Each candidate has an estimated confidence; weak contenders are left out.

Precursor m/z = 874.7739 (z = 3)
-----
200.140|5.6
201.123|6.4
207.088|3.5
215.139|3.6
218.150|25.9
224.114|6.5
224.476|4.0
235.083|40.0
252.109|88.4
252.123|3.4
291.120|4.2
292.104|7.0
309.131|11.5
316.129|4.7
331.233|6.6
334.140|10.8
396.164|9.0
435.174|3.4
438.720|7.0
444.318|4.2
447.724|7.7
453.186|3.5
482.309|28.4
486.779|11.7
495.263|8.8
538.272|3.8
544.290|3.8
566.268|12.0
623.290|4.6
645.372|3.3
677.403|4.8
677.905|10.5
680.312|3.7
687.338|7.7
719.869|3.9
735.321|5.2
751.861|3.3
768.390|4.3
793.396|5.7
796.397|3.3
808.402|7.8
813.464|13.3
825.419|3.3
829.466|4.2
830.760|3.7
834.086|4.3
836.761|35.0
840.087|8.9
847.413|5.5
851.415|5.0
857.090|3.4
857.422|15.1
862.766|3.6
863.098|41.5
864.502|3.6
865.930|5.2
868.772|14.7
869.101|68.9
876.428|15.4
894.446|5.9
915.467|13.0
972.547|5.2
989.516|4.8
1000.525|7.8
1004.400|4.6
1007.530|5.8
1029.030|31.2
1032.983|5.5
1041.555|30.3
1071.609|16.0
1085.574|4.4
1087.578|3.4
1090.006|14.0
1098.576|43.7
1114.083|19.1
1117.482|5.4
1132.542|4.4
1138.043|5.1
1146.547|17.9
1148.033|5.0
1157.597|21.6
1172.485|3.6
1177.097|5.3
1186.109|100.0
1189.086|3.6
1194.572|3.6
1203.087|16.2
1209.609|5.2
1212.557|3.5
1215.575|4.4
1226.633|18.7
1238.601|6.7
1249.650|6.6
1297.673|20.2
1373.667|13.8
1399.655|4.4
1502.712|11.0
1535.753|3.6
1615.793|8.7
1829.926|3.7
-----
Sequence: NHGSGLGGITIIEGNDDERENLIAK - 99%
PTMs: none
Elemental formula: C109H180N34O41
Calculated monoisotopic mass: 2621.3045 Da
Explained intensity: 67%
Bonds covered: 20 of 24
From protein: RE59932p (Dmel\CG12121, Q9W366)
Observed mass: 2621.300 Da
Matched peaks:
200.140  y2-H2O
201.123  y2-NH3
215.139  int. IT
218.150  y2
224.114  a2
235.083  b2-NH3
252.109  b2
291.120  b3-H2O
292.104  b3-NH3
309.131  b3
331.233  y3
396.164  b4
435.174  b5-H2O
438.720  b10-H2O 2+
444.318  y4
447.724  b10 2+
453.186  b5
486.779  y8 2+
495.263  b11-H2O 2+
538.272  a6
544.290  y9 2+
566.268  b6
623.290  b7
680.312  b8
687.338  y12 2+
751.861  y13 2+
793.396  b9
808.402  y14 2+
836.761  y24 3+
868.772  precursor-H2O 3+
869.101  precursor-NH3 3+
876.428  b10-H2O
894.446  b10
915.467  y16 2+
972.547  y8
989.516  b11-H2O
1000.525  y18 2+
1007.530  b11
1029.030  y19 2+
1032.983  b20 2+
1085.574  y20 2+
1087.578  y9
1090.006  b21 2+
1114.083  y21 2+
1138.043  b22-NH3 2+
1146.547  b22 2+
1157.597  y22 2+
1177.097  y23-H2O 2+
1186.109  y23 2+
1194.572  b23-NH3 2+
1203.087  b23 2+
1238.601  b24 2+
1249.650  b13
1373.667  y12
1502.712  y13
1535.753  b16
1615.793  y14
1829.926  y16
Likely also present: YSTVAQGPMPAYPPLR, charge 2, m/z 874.45; its peaks: y4 482.309, y5 645.372, y7 813.464, y9 1041.555, y10 1098.576, y11 1226.633, y12 1297.673

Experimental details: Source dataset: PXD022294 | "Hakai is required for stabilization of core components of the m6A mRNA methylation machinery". organism=Drosophila melanogaster. Sample conditions: strain: S2R+; material: cells; genotype: control knockdown (lacZ dsRNA). Protein cleavage by trypsin. Measured on Q Exactive Plus (HCD).